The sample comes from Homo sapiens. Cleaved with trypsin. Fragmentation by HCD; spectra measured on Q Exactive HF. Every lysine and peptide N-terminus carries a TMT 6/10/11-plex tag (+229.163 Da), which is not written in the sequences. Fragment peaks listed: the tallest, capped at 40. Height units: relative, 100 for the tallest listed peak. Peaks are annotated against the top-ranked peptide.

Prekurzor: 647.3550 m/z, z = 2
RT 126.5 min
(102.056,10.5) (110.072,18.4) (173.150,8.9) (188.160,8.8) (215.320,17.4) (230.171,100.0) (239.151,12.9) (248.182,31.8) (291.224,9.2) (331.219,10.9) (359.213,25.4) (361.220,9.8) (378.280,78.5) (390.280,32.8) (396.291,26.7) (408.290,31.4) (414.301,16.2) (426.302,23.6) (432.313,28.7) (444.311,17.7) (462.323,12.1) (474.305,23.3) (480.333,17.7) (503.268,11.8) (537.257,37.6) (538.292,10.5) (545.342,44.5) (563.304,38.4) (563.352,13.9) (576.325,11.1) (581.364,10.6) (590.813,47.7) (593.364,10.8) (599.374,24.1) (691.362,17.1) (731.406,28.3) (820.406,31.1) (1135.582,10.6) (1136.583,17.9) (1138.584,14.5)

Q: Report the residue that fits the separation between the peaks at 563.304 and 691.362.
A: The step is 128.058; glutamine (Q) has residue mass 128.059 and matches it.

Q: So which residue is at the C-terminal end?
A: Residue: leucine or isoleucine (L/I).

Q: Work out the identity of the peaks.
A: 474.305 [y4] | 731.406 [y6] | 563.304 [b3] | 691.362 [b4] | 820.406 [b5] | 538.292 [b7^2] | 102.056 [immonium E] | 230.171 [whole tag]

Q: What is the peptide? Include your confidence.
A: FADQEVRSL
ID confidence: near certain

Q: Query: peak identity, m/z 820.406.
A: Ion: b5. m/z: 820.406. Corresponds to the first 5 residues (FADQE), charge 1+.

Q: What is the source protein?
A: Phosphatidylinositol 4-phosphate 3-kinase C2 domain-containing subunit alpha (PIK3C2A, O00443), residues 950 to 958.

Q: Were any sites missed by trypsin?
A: It contains 1, located after R7.